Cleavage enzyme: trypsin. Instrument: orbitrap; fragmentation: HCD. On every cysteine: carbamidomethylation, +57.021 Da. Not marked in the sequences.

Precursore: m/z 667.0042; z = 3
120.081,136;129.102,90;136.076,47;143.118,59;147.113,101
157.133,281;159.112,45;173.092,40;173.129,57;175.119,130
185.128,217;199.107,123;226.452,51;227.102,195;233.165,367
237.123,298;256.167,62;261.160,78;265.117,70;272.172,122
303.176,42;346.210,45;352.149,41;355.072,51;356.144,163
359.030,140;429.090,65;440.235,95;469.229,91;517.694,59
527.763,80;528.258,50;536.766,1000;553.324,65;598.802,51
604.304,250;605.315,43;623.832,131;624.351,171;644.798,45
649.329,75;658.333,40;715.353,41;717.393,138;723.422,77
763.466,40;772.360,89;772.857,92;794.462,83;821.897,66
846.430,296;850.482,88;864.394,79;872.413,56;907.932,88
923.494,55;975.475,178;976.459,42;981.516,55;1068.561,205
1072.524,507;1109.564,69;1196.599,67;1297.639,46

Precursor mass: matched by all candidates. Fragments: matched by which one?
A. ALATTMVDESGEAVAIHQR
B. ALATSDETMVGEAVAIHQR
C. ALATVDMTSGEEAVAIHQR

Chosen: C (ALATVDMTSGEEAVAIHQR). Matched ions (b and y): 15 for A, 13 for B and 19 for C.

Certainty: firm
Ions assigned: a2 157.133, y1 175.119, b2 185.128, b3 256.167, y2 303.176, y3 440.235, y4 553.324, y11(2+) 598.802, y5 624.351, y12(2+) 649.329, y6 723.422, y14(2+) 772.360, y14(2+) M+1 772.857, y7 794.462, y15(2+) 821.897, y16(2+) 872.413, y17(2+) 907.932, y8 923.494, y10 1109.564, y11 1196.599, y12 1297.639